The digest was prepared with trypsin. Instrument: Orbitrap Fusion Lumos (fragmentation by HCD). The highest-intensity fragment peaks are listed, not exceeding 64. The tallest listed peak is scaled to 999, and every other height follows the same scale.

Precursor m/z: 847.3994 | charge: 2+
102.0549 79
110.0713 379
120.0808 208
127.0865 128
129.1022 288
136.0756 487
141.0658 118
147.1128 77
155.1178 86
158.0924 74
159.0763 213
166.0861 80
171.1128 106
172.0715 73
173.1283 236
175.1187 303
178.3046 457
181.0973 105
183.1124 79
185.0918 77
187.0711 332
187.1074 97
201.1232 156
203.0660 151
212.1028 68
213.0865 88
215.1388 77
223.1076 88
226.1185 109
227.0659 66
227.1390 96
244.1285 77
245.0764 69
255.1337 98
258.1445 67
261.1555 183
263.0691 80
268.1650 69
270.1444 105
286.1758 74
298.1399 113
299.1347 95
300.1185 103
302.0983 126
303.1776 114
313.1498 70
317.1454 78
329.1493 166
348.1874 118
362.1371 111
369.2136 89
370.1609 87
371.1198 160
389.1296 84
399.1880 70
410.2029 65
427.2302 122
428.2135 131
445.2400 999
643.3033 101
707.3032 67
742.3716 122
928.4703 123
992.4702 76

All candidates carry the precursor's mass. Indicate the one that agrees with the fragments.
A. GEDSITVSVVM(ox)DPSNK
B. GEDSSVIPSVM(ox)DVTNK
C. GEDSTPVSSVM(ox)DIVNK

A

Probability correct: 99%
Ion assignments: 102.05: immonium E, 129.10: y1-H2O+, 147.11: y1+, 159.08: a2+, 187.07: b2+, 244.13: y2-NH3+, 261.16: y2+, 268.17: int(VSV-H2O), 286.18: int(VSV), 299.13: int(PSN), 300.12: int(DPS), 302.10: b3+, 348.19: y3+, 362.14: int(VM(ox)D), 371.12: b4-H2O+, 389.13: b4+, 427.23: y4-H2O+, 428.21: y4-NH3+, 445.24: y4+, 643.30: y6-CH4SO+, 707.30: y6+, 742.37: y7-CH4SO+, 928.47: y9-CH4SO+, 992.47: y9+